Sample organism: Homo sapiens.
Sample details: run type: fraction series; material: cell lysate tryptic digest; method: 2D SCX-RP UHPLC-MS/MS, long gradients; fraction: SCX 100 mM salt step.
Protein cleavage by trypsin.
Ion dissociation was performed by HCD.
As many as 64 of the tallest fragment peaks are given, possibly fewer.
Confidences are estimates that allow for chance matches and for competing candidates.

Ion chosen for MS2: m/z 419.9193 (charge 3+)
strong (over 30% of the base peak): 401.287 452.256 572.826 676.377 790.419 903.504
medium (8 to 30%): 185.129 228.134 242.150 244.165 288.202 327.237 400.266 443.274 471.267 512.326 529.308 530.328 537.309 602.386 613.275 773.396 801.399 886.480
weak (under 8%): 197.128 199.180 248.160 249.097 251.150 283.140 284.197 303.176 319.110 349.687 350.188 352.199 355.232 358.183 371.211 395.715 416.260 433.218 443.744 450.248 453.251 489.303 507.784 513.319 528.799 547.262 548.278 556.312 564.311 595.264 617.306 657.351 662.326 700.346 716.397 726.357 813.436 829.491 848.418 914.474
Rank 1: LAGIINFQ(deam)RPK [0.99]
Monoisotopic mass: 1256.7241 Da; Matched intensity: 62%; Protein: 26S proteasome non-ATPase regulatory subunit 12 (PSMD12, O00232); Species: Homo sapiens
Peak assignments: 790.419 y6, 903.504 y7, 676.377 y5, 572.826 y10++, 452.256 y7++, 537.309 y9++, 242.150 b3, 529.308 y4, 773.396 y6-NH3, 185.129 b2, 886.480 y7-NH3, 400.266 y3, 327.237 a4, 244.165 y2, 228.134 internal-IN, 556.312 b10++, 433.218 internal-FQ(deam)R, 564.311 y10-NH3++, 443.744 y7-NH3++, 547.262 internal-NFQ(deam)R, 528.799 y9-NH3++, 355.232 b4, 507.784 b9++, 284.197 internal-GII, 395.715 y6++